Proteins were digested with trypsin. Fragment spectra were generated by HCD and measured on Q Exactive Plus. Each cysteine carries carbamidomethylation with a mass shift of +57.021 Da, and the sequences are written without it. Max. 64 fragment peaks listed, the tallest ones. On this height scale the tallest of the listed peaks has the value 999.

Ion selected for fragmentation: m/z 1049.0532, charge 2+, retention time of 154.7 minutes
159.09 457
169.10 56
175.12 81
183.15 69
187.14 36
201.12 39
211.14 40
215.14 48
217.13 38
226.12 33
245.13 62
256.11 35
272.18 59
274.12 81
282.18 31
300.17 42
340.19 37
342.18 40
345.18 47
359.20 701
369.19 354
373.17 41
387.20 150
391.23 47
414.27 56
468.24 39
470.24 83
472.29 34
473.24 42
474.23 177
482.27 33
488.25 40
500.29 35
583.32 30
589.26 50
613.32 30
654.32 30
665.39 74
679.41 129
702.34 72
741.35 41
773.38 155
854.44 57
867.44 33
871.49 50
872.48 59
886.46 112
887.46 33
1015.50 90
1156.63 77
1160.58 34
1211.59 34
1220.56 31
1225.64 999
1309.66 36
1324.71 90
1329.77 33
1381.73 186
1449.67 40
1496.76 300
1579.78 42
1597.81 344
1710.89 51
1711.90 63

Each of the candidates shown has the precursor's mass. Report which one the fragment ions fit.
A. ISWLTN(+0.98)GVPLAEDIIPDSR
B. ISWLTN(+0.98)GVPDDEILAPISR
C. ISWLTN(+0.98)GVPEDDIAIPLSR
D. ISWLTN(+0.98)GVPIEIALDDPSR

Option D, ISWLTN(+0.98)GVPIEIALDDPSR. Compare the matched b and y ions: 14 for A, 13 for B, 13 for C and 18 for D.

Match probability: 90%
Fragment annotation:
175.12  y1
359.20  y3
474.23  y4
589.26  y5
702.34  y6
886.46  y8
1015.50  y9
1225.64  y11
613.32  y11++
1381.73  y13
1496.76  y14
1597.81  y15
1710.89  y16
201.12  b2
387.20  b3
500.29  b4
773.38  b7
1324.71  b12
245.13  y2-NH3
342.18  y3-NH3
369.19  b3-H2O
482.27  b4-H2O
854.44  b8-H2O
472.29  a4
183.15  internal PI-CO
187.14  internal LT-CO
211.14  internal PI
215.14  internal LT
256.11  internal SW-H2O
272.18  internal WL-CO
274.12  internal SW
300.17  internal WL
340.19  internal PIE
373.17  internal TN(+0.98)GV
488.25  internal SWLT
159.09  imm(W)
1711.90  y16 isotope